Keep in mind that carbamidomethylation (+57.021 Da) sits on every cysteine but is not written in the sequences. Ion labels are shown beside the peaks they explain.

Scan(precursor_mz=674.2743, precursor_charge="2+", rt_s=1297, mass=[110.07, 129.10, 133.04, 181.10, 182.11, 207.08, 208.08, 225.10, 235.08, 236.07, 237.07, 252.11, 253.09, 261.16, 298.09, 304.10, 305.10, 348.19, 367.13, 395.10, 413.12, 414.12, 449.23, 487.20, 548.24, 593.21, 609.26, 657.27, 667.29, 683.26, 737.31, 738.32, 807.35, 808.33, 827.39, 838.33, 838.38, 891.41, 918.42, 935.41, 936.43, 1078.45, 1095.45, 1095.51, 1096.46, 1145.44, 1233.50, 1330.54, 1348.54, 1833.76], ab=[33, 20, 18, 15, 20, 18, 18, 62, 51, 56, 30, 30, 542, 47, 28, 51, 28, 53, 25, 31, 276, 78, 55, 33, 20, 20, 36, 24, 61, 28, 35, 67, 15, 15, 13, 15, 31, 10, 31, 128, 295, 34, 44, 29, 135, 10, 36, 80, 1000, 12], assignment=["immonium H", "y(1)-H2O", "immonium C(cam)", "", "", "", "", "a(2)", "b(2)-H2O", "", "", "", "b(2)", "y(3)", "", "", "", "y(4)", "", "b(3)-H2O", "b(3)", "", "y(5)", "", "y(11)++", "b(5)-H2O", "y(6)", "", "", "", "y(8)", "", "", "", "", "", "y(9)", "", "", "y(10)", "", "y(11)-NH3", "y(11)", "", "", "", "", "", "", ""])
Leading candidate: DHCPTAGCTSGGK (near certain)
PTMs: only the fixed ones | Theoretical neutral mass: 1346.5343 Da | Precursor error: -0.2 ppm | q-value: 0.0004

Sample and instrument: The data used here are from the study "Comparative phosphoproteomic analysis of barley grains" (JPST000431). The protease used was trypsin. Which instrument? TripleTOF 5600.